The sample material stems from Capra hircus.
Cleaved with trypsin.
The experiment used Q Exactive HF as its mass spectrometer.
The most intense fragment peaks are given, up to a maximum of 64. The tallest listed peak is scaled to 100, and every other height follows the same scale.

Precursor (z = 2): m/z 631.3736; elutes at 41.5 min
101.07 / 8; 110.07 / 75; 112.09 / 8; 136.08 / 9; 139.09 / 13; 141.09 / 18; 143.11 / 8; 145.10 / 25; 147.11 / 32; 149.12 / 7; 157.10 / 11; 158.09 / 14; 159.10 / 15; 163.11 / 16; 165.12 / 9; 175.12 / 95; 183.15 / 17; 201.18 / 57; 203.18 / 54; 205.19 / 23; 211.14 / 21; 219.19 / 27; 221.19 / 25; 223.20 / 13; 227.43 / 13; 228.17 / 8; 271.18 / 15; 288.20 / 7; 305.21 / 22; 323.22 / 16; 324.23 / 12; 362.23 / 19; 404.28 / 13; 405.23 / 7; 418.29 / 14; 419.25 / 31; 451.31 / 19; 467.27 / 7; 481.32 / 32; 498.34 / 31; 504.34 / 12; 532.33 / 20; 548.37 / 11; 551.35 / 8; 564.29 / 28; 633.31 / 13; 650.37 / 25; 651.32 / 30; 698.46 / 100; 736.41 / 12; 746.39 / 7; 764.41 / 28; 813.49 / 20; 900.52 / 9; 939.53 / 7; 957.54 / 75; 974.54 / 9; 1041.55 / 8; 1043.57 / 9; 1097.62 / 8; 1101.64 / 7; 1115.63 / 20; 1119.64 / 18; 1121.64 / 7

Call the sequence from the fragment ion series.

The precursor sits at m/z 631.3736 with charge 2+, so the neutral mass is 1260.733 Da.

Series: y; read from: C-terminus; start: water plus a proton (19.018):
y1 175.12: +156.10 = R
y2 288.20: +113.08 = L/I
y4 498.34: +210.14 = possibly L/I + P (order not shown)
y6 698.46: +200.12 = possibly L/I + S, or T + V (order not shown)
y7 813.49: +115.03 = a gap consistent with D
y8 900.52: +87.03 = S
From: last y ion; to: whole peptide (MH+); difference: 361.22 = G with the terminal +304.21

b-ion ladder, read starting at the N-terminus, from a single proton (1.007):
b1 362.23: +361.22 = G with the terminal +304.21
b3 564.29: +202.06 = possibly A + M, or D + S (order not shown)
b4 651.32: +87.03 = S
b5 764.41: +113.09 = L/I
b7 974.54: +210.13 = possibly L/I + P (order not shown)
Spacing between the final b ion and MH+ minus water: 269.19 = possibly L/I + R (order not shown)

Reading, N- to C-terminus: (itraq8)-GS[115.03]SL[210.13]LR (unresolved stretches are given as masses). L = Leu or Ile.

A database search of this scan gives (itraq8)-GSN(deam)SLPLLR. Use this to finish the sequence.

115.03 Da is N(deam), whose residues add up to 115.027.
210.13 Da is PL, whose residues add up to 210.137.
The whole peptide comes to 1260.734 Da, against 1260.733 measured.

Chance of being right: 99%
Identified fragments: 112.09 is R-NH3 immonium, 158.09 is y1-NH3, 175.12 is y1, 271.18 is y2-NH3, 288.20 is y2, 324.23 is int LPL, 362.23 is b1, 481.32 is y4-NH3, 498.34 is y4, 564.29 is b3, 633.31 is b4-H2O, 651.32 is b4, 698.46 is y6, 736.41 is a5, 746.39 is b5-H2O, 764.41 is b5, 813.49 is y7, 900.52 is y8, 957.54 is b7-NH3, 974.54 is b7